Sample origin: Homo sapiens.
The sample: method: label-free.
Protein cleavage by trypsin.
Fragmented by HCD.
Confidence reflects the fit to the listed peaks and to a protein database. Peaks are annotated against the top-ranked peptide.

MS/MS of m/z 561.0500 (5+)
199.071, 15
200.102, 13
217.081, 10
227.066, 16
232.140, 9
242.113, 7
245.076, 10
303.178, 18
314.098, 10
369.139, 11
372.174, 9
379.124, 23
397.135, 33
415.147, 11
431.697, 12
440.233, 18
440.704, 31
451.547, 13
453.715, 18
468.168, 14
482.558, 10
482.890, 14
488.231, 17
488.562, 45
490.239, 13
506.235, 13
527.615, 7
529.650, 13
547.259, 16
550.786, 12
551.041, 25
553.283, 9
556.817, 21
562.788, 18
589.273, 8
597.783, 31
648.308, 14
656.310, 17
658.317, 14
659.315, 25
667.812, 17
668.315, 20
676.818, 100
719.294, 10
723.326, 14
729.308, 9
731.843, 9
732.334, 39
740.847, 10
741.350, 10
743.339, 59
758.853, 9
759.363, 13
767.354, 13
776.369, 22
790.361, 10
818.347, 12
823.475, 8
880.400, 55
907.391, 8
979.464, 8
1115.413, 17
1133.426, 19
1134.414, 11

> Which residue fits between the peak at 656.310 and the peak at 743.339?
The peaks are 87.029 apart, matching serine (S) with residue mass 87.032.

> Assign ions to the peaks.
676.818 (y13++), 743.339 (y7), 880.400 (y8), 732.334 (y14-NH3++), 440.704 (y8++), 597.783 (y11++), 776.369 (y15++), 668.315 (y13-H2O++ isotope), 1133.426 (b11-H2O), 303.178 (y3), 440.233 (y4), 656.310 (y6), 667.812 (y13-H2O++), 227.066 (b2-H2O), 547.259 (y10++), 648.308 (y12++), 490.239 (y9++), 451.547 (y13+++), 200.102 (internal AQ), 767.354 (y15-H2O++), 431.697 (y8-H2O++), 1134.414 (b11-NH3), 415.147 (b4-H2O), 217.081 (a2), 741.350 (y14++ isotope), 740.847 (y14++), 790.361 (y23+++), 245.076 (b2), 314.098 (b3-H2O), 372.174 (y7++), 232.140 (y2), 731.843 (y14-H2O++), 979.464 (y9), 589.273 (y11-NH3++)

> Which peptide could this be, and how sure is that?
EDSTADDSKDSVAQGTTNVHSSEHAGR (confidence 99%)

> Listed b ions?
b2.